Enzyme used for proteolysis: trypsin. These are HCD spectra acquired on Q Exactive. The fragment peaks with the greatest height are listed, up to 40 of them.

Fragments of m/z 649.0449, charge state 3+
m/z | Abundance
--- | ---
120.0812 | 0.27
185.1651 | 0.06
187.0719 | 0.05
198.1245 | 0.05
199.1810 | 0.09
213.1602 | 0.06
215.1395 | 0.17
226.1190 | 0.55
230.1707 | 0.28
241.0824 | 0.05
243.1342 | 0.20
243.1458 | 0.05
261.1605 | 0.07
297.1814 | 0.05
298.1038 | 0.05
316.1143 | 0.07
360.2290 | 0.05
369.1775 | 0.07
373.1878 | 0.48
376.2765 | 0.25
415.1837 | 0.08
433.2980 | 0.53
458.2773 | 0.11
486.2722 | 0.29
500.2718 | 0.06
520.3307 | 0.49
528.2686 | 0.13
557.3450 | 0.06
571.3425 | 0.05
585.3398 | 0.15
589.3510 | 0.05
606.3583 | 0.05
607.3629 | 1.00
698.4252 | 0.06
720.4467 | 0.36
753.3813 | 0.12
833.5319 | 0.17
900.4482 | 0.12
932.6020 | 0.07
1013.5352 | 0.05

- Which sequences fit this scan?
  IEEGVPQFLVLISSGK[TMT6plex]
P(correct): 0.99
Competing matches: none

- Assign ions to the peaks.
  120.0812: imm F, 185.1651: internal LV-CO, 187.0719: internal EG, 198.1245: internal PQ-CO, 213.1602: internal LV, 215.1395: a2, 226.1190: internal PQ, 230.1707: cleaved tag, 243.1342: b2, 261.1605: internal FL, 298.1038: internal EEG-H2O, 316.1143: internal EEG, 360.2290: internal FLV, 373.1878: internal PQF, 376.2765: y1, 415.1837: internal EEGV, 433.2980: y2, 486.2722: internal PQFL, 500.2718: a5, 520.3307: y3, 528.2686: b5, 585.3398: internal PQFLV, 589.3510: y4-H2O, 607.3629: y4, 698.4252: internal PQFLVL, 720.4467: y5, 753.3813: b7, 833.5319: y6, 900.4482: b8, 932.6020: y7, 1013.5352: b9

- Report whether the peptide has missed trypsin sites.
  It has none.